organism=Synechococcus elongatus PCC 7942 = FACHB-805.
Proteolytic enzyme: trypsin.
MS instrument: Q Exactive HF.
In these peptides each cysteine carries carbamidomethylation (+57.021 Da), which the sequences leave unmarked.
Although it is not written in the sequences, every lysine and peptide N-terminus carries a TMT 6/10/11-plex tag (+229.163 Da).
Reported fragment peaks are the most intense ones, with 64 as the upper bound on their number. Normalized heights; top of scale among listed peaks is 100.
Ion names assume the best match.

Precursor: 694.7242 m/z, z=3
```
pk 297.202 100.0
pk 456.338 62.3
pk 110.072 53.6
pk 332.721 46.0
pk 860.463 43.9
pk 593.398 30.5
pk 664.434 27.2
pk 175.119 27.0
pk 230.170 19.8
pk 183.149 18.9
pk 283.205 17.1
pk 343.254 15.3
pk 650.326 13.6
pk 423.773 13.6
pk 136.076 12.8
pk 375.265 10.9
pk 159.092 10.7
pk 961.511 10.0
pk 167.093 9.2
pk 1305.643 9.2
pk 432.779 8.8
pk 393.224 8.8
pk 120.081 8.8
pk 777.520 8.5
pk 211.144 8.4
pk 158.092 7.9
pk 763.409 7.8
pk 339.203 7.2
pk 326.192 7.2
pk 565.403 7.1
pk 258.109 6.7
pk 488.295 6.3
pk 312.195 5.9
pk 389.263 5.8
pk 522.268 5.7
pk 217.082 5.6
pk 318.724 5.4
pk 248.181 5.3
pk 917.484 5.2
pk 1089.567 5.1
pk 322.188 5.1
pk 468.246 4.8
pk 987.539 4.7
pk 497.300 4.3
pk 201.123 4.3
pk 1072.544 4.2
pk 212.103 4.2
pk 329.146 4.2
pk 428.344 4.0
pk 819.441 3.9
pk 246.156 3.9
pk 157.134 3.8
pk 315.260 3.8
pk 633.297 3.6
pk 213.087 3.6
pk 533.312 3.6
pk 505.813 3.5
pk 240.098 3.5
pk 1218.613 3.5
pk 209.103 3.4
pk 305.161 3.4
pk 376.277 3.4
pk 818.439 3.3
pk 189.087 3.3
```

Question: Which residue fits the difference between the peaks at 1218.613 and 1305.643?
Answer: The spacing comes out at 87.030. That corresponds to serine (S), residue mass 87.032.

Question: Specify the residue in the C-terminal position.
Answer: R, that is, arginine.

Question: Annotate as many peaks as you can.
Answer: 175.12 -> y(1), 322.19 -> y(2), 393.22 -> y(3), 522.27 -> y(4), 650.33 -> y(5), 763.41 -> y(6), 860.46 -> y(7), 961.51 -> y(8), 1089.57 -> y(9), 1218.61 -> y(10), 1305.64 -> y(11), 343.25 -> b(1), 456.34 -> b(2), 593.40 -> b(3), 297.20 -> b(3)(2+), 664.43 -> b(4), 332.72 -> b(4)(2+), 777.52 -> b(5), 389.26 -> b(5)(2+), 432.78 -> b(6)(2+), 497.30 -> b(7)(2+), 158.09 -> y(1)-NH3, 305.16 -> y(2)-NH3, 633.30 -> y(5)-NH3, 1072.54 -> y(9)-NH3, 423.77 -> b(6)-H2O(2+), 488.30 -> b(7)-H2O(2+), 315.26 -> a(1), 428.34 -> a(2), 565.40 -> a(3), 183.15 -> PI-CO internal, 189.09 -> SE-CO internal, 201.12 -> IS internal, 209.10 -> HA internal, 211.14 -> PI internal, 217.08 -> SE internal, 240.10 -> EQ-H2O internal, 258.11 -> EQ internal, 312.20 -> TPI internal, 329.15 -> QEA internal, 339.20 -> PIQ internal, 468.25 -> PIQE internal, 110.07 -> immonium H, 120.08 -> immonium F, 230.17 -> cleaved tag

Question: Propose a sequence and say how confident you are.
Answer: LLHAISEQTPIQEAFR 0.99

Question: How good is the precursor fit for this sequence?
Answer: Calc. m/z 694.7230, error +1.7 ppm.

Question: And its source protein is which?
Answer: Cell division protein FtsZ (ftsZ, O85785), residues 195 to 210.

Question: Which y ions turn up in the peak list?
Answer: y1, y2, y3, y4, y5, y6, y7, y8, y9, y10 and y11.